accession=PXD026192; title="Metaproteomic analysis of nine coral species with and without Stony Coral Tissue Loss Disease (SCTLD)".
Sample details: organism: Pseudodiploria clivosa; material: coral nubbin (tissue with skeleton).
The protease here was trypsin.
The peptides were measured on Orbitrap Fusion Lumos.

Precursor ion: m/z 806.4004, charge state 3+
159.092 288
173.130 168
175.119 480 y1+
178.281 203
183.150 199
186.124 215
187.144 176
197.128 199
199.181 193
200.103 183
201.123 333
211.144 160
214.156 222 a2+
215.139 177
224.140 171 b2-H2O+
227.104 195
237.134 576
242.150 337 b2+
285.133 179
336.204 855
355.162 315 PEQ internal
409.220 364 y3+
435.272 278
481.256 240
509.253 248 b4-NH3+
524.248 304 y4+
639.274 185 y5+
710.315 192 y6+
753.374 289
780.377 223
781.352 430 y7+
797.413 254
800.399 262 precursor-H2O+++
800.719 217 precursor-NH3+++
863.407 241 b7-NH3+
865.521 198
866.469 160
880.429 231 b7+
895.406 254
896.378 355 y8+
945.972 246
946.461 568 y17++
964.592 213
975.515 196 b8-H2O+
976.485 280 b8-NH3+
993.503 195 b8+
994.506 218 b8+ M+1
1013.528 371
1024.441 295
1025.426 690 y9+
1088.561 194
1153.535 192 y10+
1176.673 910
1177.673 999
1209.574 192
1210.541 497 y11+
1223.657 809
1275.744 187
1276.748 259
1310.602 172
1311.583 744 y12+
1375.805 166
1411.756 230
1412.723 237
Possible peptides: {"QLFHPEQLITGKEDAAN[Deamidated]N[Deamidated]YAR": 0.99}
Calculated monoisotopic mass: 2416.1659 Da
Precursor error: +5.6 ppm
Intensity explained: 41%
Measured neutral mass: 2416.179 Da